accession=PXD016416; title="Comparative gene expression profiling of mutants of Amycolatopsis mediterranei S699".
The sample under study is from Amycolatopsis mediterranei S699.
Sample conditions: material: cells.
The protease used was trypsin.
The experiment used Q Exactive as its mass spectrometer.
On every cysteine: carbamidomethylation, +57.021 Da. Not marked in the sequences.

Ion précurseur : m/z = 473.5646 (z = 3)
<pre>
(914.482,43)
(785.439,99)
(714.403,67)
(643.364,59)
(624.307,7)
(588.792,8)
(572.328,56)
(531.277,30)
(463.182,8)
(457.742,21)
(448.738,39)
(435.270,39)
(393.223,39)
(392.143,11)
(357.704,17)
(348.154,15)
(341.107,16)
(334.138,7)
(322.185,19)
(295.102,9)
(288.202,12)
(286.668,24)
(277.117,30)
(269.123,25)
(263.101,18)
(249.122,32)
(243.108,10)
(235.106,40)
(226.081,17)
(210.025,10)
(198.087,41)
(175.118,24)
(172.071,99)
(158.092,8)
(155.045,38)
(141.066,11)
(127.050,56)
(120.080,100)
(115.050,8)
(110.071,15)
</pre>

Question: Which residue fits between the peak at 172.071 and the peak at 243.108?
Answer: The gap comes to 71.037. The residue that fits is alanine (A), residue mass 71.037.

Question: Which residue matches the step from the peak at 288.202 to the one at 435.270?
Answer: Delta = 147.068; match: phenylalanine (F) (residue mass 147.068).

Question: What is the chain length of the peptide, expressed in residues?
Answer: It has 13 residues.

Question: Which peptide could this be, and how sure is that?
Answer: GNADFEAAAHFIR 0.99

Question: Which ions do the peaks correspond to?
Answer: H immonium at 110.071 | F immonium at 120.080 | b2-NH3 at 155.045 | y1-NH3 at 158.092 | b2 at 172.071 | y1 at 175.118 | b3-NH3 at 226.081 | internal DF-CO at 235.106 | b3 at 243.108 | internal FE-CO at 249.122 | internal DF at 263.101 | internal FE at 277.117 | y4 2+ at 286.668 | y2 at 288.202 | y5 2+ at 322.185 | internal ADF at 334.138 | b4-NH3 at 341.107 | internal FEA at 348.154 | y6 2+ at 357.704 | internal DFE at 392.143 | y7 2+ at 393.223 | y3 at 435.270 | y8-H2O 2+ at 448.738 | y8 2+ at 457.742 | internal ADFE at 463.182 | y9 2+ at 531.277 | y4 at 572.328 | y10 2+ at 588.792 | y11 2+ at 624.307 | y5 at 643.364 | y6 at 714.403 | y7 at 785.439 | y8 at 914.482

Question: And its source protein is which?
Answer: Catalase-peroxidase (katG, A0A9R0NXZ1), residues 257 to 269.

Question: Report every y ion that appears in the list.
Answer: y1, y2, y3, y4, y5, y6, y7, y8, y9, y10 and y11.

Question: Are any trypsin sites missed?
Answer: It has none.